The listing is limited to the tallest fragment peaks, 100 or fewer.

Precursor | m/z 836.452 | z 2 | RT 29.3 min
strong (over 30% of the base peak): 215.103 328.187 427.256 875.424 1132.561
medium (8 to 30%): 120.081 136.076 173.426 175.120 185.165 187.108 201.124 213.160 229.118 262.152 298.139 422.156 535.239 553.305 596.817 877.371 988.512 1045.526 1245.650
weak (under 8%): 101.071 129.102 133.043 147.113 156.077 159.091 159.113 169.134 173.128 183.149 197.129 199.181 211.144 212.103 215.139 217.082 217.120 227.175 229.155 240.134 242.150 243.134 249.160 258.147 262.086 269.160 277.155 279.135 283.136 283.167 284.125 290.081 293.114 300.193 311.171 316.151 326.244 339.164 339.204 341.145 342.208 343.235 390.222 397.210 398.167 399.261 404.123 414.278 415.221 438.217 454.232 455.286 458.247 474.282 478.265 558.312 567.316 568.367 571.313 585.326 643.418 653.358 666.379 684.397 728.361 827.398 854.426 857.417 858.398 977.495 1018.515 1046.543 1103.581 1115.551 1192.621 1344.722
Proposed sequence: DVIVISGLPANTSTER - confident, 99%
Molecular formula: C71H122N20O26 | Calculated mass: 1670.8839 Da | Matched intensity: 57% | Backbone bonds with an ion: 8 of 15 | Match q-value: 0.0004 | Residues the ladder does not order: D1-V2, P9-E15
Annotation: 875.424 is y8 | 328.187 is b3 | 427.256 is b4 | 215.103 is b2 | 1132.561 is y11 | 1045.526 is y10 | 187.108 is a2 | 213.160 is int VI | 1245.650 is y12 | 175.120 is y1 | 201.124 is int IS | 185.165 is int VI-CO | 988.512 is y9 | 173.128 is int IS-CO | 858.398 is y8-NH3 | 438.217 is y8++ | 183.149 is int LP-CO | 684.397 is b7 | 326.244 is int IVI | 240.134 is int ISG-H2O | 300.193 is a3 | 339.204 is int GLPA | 1344.722 is y13 | 258.147 is int ISG | 1115.551 is y11-NH3 | 399.261 is a4 | 857.417 is y8-H2O | 666.379 is b7-H2O | 211.144 is int LP

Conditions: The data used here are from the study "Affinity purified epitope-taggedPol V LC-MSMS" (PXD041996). Sample from Arabidopsis thaliana. Recorded for this sample: strain: T87 cell line; material: cultured cells; genotype: stably expressing 3xFLAG-10xHis-NRPE1 and GFP; extract: anti-FLAG affinity purified Pol V complex; medium: JPL3 medium. Proteolytic enzyme: trypsin. Instrument: Q Exactive, HCD.